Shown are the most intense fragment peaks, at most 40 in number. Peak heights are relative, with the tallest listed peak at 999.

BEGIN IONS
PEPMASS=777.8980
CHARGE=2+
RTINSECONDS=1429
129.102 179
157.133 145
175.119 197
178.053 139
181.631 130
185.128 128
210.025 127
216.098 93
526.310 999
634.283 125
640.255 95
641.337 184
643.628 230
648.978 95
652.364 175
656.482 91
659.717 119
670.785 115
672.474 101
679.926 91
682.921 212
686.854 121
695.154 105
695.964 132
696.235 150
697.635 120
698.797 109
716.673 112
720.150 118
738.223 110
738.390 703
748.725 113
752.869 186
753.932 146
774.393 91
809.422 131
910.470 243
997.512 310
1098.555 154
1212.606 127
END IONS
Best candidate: ALGTNTSTAPN(deam)HTLR - very high, 98%
Modifications: deamidation on N11
Chemical formula: C64H107N21O24
Mass error: +1.1 ppm
Bond coverage: 10 of 14
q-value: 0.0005
Protein match: E3 SUMO-protein ligase RanBP2 (Ranbp2, Q9ERU9)
Residues: 1301-1315
Precursor neutral mass: 1553.781 Da
Order not shown by the fragments: A1-L2, G3-T4, H12-L14
Matched peaks: y4 526.310 | y6 738.390 | y9 997.512 | y8 910.470 | y1 175.119 | y5 641.337 | y10 1098.555 | a2 157.133 | y7 809.422 | b2 185.128 | y11 1212.606 | int. TN 216.098

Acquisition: Species sampled: Mus musculus. Sample conditions: material: keratinocytes; genotype: Cre-inducible TurboID-MAP3K1 transgenic. Enzyme used for proteolysis: trypsin. Acquired on Orbitrap Eclipse with HCD.